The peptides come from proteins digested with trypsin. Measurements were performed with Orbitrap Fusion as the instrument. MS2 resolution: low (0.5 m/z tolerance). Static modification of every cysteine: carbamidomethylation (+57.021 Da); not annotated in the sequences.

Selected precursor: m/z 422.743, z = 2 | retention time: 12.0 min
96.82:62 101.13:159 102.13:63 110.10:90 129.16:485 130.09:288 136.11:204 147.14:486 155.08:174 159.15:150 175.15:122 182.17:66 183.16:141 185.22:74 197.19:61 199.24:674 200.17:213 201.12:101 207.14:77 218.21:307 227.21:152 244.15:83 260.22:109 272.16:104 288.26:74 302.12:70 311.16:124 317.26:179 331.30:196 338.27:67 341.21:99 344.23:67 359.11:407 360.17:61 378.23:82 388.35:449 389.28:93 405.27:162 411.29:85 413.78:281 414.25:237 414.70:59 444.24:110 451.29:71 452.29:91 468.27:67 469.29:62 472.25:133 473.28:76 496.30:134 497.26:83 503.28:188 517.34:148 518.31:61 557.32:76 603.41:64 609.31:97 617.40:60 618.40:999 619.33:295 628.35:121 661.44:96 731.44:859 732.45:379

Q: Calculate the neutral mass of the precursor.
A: 843.471 Da; that is (m/z − 1.00728) times 2.

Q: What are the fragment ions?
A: 618.40 (y6); 731.44 (y7); 199.24 (a2); 147.14 (y1); 129.16 (y1-H2O); 388.35 (y4); 732.45 (y7 M+1); 619.33 (y6 M+1); 413.78 (prec-H2O²⁺); 503.28 (y5); 317.26 (y3); 227.21 (b2); 260.22 (y2); 389.28 (y4 M+1); 557.32 (a6)

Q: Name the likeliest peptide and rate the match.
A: ILDDAGIK [secure, 99%]

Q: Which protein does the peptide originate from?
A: NAD kinase (nadK, A9A2A6), residues 21 to 28.

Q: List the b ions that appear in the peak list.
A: b2.

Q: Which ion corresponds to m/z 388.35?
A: mz=388.35; ion=y4; description=the last 4 residues (AGIK), charge 1+

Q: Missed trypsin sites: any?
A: Missed sites: 0.